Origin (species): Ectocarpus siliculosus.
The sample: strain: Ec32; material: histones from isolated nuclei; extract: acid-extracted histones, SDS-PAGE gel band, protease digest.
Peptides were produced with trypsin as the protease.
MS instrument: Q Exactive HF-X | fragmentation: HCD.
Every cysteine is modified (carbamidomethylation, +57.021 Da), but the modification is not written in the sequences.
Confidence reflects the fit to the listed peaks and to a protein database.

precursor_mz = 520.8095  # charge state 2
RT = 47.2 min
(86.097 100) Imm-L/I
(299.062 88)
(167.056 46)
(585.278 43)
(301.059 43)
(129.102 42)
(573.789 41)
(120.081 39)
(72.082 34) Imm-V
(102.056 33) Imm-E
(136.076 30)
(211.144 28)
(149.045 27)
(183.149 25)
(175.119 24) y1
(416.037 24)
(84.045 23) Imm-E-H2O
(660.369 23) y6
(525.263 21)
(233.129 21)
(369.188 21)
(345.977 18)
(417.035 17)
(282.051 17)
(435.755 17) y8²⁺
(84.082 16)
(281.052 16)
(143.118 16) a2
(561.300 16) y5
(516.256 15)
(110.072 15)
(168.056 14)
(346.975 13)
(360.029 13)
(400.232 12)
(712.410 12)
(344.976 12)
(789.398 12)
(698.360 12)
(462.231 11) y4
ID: AVPLVVGETR
ID confidence: 99%
Formula: C46H81N13O14; Theoretical neutral mass: 1039.6026 Da; Mass error: +1.8 ppm; Explained intensity: 28%; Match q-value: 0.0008